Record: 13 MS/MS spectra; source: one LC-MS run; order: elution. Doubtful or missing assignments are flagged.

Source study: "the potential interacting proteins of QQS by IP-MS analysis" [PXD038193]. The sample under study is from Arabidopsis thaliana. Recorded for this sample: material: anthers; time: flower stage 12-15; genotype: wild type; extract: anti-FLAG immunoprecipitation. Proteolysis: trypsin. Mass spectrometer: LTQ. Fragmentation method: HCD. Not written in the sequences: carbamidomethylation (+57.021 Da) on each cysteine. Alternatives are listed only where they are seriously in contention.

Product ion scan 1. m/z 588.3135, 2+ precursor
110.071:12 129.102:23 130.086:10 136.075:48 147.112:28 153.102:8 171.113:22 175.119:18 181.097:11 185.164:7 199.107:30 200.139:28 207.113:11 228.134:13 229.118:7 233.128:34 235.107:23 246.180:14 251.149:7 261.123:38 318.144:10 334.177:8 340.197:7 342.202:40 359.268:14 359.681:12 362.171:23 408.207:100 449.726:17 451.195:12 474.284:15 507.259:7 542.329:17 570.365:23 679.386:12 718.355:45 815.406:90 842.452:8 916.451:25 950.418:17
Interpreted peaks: 110.07 = immonium H; 129.10 = y1-H2O; 130.09 = y1-NH3; 136.08 = immonium Y; 147.11 = y1; 207.11 = a2; 235.11 = b2; 334.18 = b3; 340.20 = y7++; 542.33 = y6; 679.39 = y7; 842.45 = y8
Putative IDs:
* YAVYHGPAGLK: 99%

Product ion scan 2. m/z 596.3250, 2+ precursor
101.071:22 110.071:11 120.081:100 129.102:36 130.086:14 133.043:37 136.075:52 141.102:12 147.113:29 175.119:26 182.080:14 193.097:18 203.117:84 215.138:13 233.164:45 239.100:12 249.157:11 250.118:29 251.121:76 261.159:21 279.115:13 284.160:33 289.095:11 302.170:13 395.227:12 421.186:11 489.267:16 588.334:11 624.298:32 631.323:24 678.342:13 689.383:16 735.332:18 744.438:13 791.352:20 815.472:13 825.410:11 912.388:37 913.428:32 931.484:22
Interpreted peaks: 101.07 = immonium Q; 120.08 = immonium F; 129.10 = y1-H2O; 130.09 = y1-NH3; 147.11 = y1; 233.16 = a2; 261.16 = b2; 489.27 = y4; 588.33 = y5; 689.38 = y6; 931.48 = y8
Putative IDs:
* IFNQTVVQDK: 99%

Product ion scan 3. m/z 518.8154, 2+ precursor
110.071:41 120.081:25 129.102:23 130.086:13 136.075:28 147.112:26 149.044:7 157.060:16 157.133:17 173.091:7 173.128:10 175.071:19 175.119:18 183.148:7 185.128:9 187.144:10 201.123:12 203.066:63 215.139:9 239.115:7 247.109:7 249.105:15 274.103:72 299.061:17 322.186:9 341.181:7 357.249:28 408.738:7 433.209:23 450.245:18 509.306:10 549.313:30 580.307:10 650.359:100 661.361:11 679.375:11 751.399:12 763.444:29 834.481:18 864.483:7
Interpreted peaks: 110.07 = immonium H; 129.10 = y1-H2O; 130.09 = y1-NH3; 147.11 = y1; 239.12 = b2; 357.25 = y3; 509.31 = p-H2O++; 580.31 = b5; 661.36 = b6-H2O; 679.38 = b6
Putative IDs:
* HTDLIVPLK at M+1: 95%

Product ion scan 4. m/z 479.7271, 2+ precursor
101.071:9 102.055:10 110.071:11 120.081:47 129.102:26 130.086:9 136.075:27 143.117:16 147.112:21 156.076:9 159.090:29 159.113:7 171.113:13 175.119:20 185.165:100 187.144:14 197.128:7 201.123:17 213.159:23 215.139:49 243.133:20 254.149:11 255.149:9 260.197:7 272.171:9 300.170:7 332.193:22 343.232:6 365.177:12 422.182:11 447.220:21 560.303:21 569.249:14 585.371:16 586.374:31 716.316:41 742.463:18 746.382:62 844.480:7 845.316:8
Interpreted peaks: 102.06 = immonium E; 120.08 = immonium F; 175.12 = y1; 215.14 = a2; 243.13 = b2; 422.18 = y3; 569.25 = y4; 716.32 = y5
Putative IDs:
* LEFFCSR: 95%

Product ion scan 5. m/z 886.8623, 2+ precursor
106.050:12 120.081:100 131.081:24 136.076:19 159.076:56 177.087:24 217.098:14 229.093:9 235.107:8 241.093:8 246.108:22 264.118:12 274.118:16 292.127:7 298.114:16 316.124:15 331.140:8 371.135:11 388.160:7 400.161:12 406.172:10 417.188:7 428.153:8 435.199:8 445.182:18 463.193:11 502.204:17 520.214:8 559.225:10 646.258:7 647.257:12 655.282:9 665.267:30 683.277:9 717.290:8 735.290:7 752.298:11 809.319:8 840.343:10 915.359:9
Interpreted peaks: 106.05 = y1; 120.08 = immonium F; 136.08 = immonium Y; 159.08 = y2-H2O; 177.09 = y2; 217.10 = internal SF-H2O; 229.09 = b4; 235.11 = internal SF; 246.11 = y3-H2O; 264.12 = y3; 274.12 = internal GSF-H2O; 292.13 = internal GSF; 298.11 = b5-H2O; 316.12 = b5; 435.20 = a6; 445.18 = b6-H2O; 463.19 = b6; 502.20 = b7-H2O; 520.21 = b7; 655.28 = a8; 665.27 = b8-H2O; 683.28 = b8; 752.30 = b9-H2O; 840.34 = y11; 915.36 = b10-H2O
Putative IDs:
* GGGGSFGYSYGGGSGGGFSAS: 90%
From protein: Keratin, type I cytoskeletal 9 (KRT9, P35527)
Location: 64-84

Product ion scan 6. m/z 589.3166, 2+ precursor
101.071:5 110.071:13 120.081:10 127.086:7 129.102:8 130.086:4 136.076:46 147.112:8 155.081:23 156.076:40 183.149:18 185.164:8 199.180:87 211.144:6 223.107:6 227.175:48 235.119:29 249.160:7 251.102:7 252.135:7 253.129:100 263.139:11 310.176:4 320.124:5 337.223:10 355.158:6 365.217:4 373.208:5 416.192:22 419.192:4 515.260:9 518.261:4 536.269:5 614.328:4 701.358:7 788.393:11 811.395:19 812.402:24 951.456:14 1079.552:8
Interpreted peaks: 110.07 = immonium H; 136.08 = immonium Y; 156.08 = y1; 199.18 = a2; 223.11 = internal YS-CO; 227.18 = b2; 235.12 = y2-H2O; 251.10 = internal YS; 253.13 = y2; 263.14 = internal VY; 373.21 = internal SSVV; 416.19 = y3; 515.26 = y4; 614.33 = y5; 701.36 = y6; 788.39 = y7; 951.46 = y8
Putative IDs:
* ILYSSVVYPH: 99%

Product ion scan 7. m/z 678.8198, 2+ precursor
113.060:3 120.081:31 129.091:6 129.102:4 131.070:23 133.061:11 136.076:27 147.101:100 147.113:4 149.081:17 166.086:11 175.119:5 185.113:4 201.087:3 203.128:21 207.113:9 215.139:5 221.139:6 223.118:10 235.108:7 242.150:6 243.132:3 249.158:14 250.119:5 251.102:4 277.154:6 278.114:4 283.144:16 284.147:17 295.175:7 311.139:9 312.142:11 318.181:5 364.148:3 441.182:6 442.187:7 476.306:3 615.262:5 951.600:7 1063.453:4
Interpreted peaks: nothing assigned
Putative IDs: no reliable match

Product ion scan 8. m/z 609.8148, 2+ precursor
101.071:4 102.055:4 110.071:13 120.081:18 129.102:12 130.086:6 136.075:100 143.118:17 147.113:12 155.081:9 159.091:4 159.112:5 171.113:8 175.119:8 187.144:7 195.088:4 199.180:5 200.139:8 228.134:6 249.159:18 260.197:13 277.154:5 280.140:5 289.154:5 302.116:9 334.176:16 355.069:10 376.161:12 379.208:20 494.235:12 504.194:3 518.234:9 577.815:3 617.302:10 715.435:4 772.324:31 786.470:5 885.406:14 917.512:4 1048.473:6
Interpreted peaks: 129.10 = y1-H2O; 130.09 = y1-NH3; 147.11 = y1; 155.08 = b2; 260.20 = y2; 302.12 = b3; 504.19 = b5; 577.82 = p-CH4SO++; 715.44 = y6; 786.47 = y7; 917.51 = y8
Putative IDs:
* PGM[Oxidation]MAINLDLK: 90%
From protein: S-adenosylmethionine synthase 3 (METK3, Q9SJL8)
Location: 345-355

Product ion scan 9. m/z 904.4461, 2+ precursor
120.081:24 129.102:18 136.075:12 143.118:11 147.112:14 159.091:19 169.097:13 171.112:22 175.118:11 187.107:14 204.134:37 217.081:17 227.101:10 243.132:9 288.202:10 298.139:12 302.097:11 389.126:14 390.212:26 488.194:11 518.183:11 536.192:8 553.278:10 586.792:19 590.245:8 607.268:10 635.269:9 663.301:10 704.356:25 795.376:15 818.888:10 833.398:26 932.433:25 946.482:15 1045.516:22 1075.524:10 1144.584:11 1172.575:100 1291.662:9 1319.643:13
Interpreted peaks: 120.08 = immonium F; 129.10 = y1-H2O; 136.08 = immonium Y; 143.12 = a2; 147.11 = y1; 159.09 = immonium W; 171.11 = b2; 187.11 = y2-NH3; 204.13 = y2; 217.08 = internal TD; 390.21 = y3; 553.28 = y4; 663.30 = b6; 795.38 = y6; 818.89 = y13++; 932.43 = y7; 1045.52 = y8; 1144.58 = y9; 1291.66 = y10
Putative IDs:
* VATDEFVLHNQYWGK at M+1: 99%

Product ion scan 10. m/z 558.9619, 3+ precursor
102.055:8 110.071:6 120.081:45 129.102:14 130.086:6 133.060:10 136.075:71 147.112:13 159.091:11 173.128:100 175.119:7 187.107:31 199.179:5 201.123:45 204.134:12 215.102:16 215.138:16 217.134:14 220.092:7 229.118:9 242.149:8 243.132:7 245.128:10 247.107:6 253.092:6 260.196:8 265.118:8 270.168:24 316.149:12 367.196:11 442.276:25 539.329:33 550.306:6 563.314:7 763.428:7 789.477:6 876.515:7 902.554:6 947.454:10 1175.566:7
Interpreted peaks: 110.07 = immonium H; 129.10 = y1-H2O; 130.09 = y1-NH3; 136.08 = immonium Y; 147.11 = y1; 173.13 = a2; 187.11 = y2-NH3; 201.12 = b2; 204.13 = y2; 229.12 = internal LD; 253.09 = internal N[Deamidated]H; 316.15 = internal SLD; 367.20 = y3; 947.45 = y8; 1175.57 = y10
Putative IDs:
* SIVSLDLSQN[Deamidated]HIYGK: 75%
* SIVSLDLSQ[Deamidated]NHIYGK: 10%
Positional isomers that this scan does not fully resolve.

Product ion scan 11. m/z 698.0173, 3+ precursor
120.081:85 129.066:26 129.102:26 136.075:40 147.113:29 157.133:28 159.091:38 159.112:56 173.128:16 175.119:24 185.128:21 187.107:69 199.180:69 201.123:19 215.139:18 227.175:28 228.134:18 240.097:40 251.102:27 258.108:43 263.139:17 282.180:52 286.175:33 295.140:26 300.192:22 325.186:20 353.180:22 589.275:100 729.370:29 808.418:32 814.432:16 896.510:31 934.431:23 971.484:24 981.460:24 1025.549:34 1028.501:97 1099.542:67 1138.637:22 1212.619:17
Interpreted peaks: 120.08 = immonium F; 129.10 = y1-H2O; 147.11 = y1; 295.14 = y5++; 589.28 = y5; 814.43 = b8; 981.46 = y18-NH3++
Putative IDs:
* LGVETSNIINFDTVPANCK: 55%

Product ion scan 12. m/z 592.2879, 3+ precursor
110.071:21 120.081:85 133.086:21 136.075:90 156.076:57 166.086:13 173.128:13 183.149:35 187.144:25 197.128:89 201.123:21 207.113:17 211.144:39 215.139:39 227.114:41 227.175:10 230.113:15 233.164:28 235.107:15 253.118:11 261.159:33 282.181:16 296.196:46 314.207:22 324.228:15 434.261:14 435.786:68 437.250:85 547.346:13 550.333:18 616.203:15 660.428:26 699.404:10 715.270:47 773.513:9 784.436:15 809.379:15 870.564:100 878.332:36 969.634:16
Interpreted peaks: 110.07 = immonium H; 120.08 = immonium F; 136.08 = immonium Y; 156.08 = y1; 227.11 = y2; 282.18 = internal PLA; 324.23 = internal LPL; 437.25 = y4; 550.33 = y5; 616.20 = b5; 715.27 = b6; 784.44 = y7; 878.33 = b7
Putative IDs:
* M[Oxidation]THDDVYLSFLPLAH: 98%

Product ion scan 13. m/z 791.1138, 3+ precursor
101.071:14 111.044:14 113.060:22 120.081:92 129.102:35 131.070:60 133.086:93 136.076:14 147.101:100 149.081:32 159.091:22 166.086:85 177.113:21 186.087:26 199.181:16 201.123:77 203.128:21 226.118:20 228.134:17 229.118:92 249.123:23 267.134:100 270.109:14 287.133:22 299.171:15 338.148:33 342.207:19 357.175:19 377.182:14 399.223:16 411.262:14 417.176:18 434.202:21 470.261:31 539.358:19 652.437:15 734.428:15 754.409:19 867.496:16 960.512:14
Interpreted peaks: 101.07 = immonium Q; 120.08 = immonium F; 166.09 = y1; 186.09 = internal NA; 201.12 = a2; 228.13 = internal GAV; 229.12 = b2; 249.12 = y2-H2O; 267.13 = y2; 287.13 = internal GQT; 299.17 = internal NAI; 377.18 = y3-H2O; 399.22 = b4; 411.26 = internal PTVL; 434.20 = y4-H2O; 470.26 = b5; 754.41 = b8; 867.50 = b9
Putative IDs:
* DLIGAVNAIKPTVLIGTSGVGQTF: 90%
From protein: NADP-dependent malic enzyme 2 (NADP-ME2, Q9LYG3)
Location: 399-422